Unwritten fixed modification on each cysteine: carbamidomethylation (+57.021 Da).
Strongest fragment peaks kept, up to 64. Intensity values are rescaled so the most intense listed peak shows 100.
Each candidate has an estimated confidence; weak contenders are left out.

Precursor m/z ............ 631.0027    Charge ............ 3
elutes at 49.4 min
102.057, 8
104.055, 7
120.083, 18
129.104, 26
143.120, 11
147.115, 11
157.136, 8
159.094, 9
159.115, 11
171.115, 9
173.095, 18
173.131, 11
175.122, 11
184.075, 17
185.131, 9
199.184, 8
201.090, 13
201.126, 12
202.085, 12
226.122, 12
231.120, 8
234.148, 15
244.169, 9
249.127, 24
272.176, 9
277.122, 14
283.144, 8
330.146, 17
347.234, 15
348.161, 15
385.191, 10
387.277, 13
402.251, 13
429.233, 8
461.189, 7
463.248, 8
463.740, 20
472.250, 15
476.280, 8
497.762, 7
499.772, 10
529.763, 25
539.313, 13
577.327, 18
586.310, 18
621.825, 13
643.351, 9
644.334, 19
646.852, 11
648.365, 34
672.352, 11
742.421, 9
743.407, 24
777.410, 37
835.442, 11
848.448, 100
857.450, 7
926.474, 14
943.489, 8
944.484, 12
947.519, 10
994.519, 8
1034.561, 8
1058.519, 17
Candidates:
  AN[Deamidated]KTDLVNSVAEATELSK [likely]
  ANKTDLVN[Deamidated]SVAEATELSK [long shot]
Taxon: Brochothrix thermosphacta
Marked peaks, taking the likeliest candidate:
102.057, 8 (imm E)
104.055, 7 (unassigned)
120.083, 18 (unassigned)
129.104, 26 (y1-H2O)
143.120, 11 (unassigned)
147.115, 11 (y1)
157.136, 8 (unassigned)
159.094, 9 (unassigned)
159.115, 11 (unassigned)
171.115, 9 (unassigned)
173.095, 18 (unassigned)
173.131, 11 (unassigned)
175.122, 11 (unassigned)
184.075, 17 (unassigned)
185.131, 9 (unassigned)
199.184, 8 (unassigned)
201.090, 13 (unassigned)
201.126, 12 (unassigned)
202.085, 12 (unassigned)
226.122, 12 (unassigned)
231.120, 8 (unassigned)
234.148, 15 (y2)
244.169, 9 (unassigned)
249.127, 24 (unassigned)
272.176, 9 (unassigned)
277.122, 14 (unassigned)
283.144, 8 (unassigned)
330.146, 17 (unassigned)
347.234, 15 (y3)
348.161, 15 (unassigned)
385.191, 10 (unassigned)
387.277, 13 (unassigned)
402.251, 13 (unassigned)
429.233, 8 (unassigned)
461.189, 7 (unassigned)
463.248, 8 (unassigned)
463.740, 20 (b9-H2O^2)
472.250, 15 (unassigned)
476.280, 8 (y4)
497.762, 7 (unassigned)
499.772, 10 (unassigned)
529.763, 25 (unassigned)
539.313, 13 (unassigned)
577.327, 18 (y5)
586.310, 18 (unassigned)
621.825, 13 (unassigned)
643.351, 9 (unassigned)
644.334, 19 (b6)
646.852, 11 (unassigned)
648.365, 34 (y6)
672.352, 11 (unassigned)
742.421, 9 (unassigned)
743.407, 24 (b7)
777.410, 37 (y7)
835.442, 11 (unassigned)
848.448, 100 (y8)
857.450, 7 (b8)
926.474, 14 (b9-H2O)
943.489, 8 (unassigned)
944.484, 12 (b9)
947.519, 10 (y9)
994.519, 8 (unassigned)
1034.561, 8 (y10)
1058.519, 17 (unassigned)

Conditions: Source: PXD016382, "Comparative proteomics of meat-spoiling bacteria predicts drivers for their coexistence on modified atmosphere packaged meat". Experimental condition: material: bacterial cells; medium: meat simulation medium; time: exponential growth phase. Proteolytic enzyme: trypsin. Setup: Q Exactive HF-X, HCD.